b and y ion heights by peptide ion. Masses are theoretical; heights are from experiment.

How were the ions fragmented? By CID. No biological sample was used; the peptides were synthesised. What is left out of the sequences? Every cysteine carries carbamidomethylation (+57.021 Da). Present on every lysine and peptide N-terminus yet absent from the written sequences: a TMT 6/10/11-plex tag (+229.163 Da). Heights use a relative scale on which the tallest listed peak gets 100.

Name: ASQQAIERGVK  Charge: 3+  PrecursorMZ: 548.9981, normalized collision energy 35
188.642 4 y1^2
301.207 15 b1
344.737 71 y4^2
376.276 60 y1
388.239 9 b2
409.258 4 y5^2
465.800 5 y6^2
475.344 17 y2
501.319 12 y7^2
516.298 28 b3
532.366 100 y3
557.314 24 b8^2
565.348 8 y8^2
585.825 14 b9^2
629.377 12 y9^2
635.359 25 b10^2
644.357 66 b4
672.893 74 y10^2
688.467 6 y4
715.394 50 b5
817.509 3 y5
828.478 24 b6
930.593 2 y6
957.520 24 b7
1001.630 2 y7
1113.621 2 b8

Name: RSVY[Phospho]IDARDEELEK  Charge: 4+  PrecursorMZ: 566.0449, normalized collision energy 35
193.639 5 b1^2
237.155 7 b2^2
286.690 8 b3^2
309.705 1 y3^2
376.276 23 y1
386.271 4 b1
408.204 20 b4^2
424.222 8 b8^3
438.747 1 y5^2
462.564 22 b9^3
464.746 7 b5^2
473.303 8 b2
482.926 12 y10^3
496.261 3 y6^2
505.318 39 y2
522.260 90 b6^2
548.592 18 b11^3
557.778 21 b7^2
572.372 1 b3
574.311 2 y7^2
586.287 11 b12^3
596.959 1 y12^3
609.830 100 y8^2
618.402 16 y3
629.301 9 b13^3
635.829 8 b8^2
667.344 9 y9^2
693.342 2 b9^2
723.885 9 y10^2
747.445 9 y4
757.864 2 b10^2
815.401 2 b4
822.385 6 b11^2
845.400 13 y11^2
876.488 7 y5
878.927 2 b12^2
894.935 9 y12^2
938.451 1 y13^2
943.448 2 b13^2
991.515 3 y6
1043.512 2 b6

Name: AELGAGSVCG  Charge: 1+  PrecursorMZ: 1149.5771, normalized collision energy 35
430.250 40 b2
479.192 2 y5
543.334 37 b3
600.355 53 b4
607.250 2 y7
671.393 59 b5
720.334 6 y8
728.414 41 b6
815.446 100 b7
849.377 3 y9
914.514 76 b8
1074.545 56 b9

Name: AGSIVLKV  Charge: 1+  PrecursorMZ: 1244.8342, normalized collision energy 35
445.261 8 b3
475.344 9 y2
558.345 18 b4
588.428 16 y3
657.413 32 b5
687.497 13 y4
770.497 30 b6
800.581 3 y5
887.613 3 y6
944.634 18 y7
1127.755 100 b7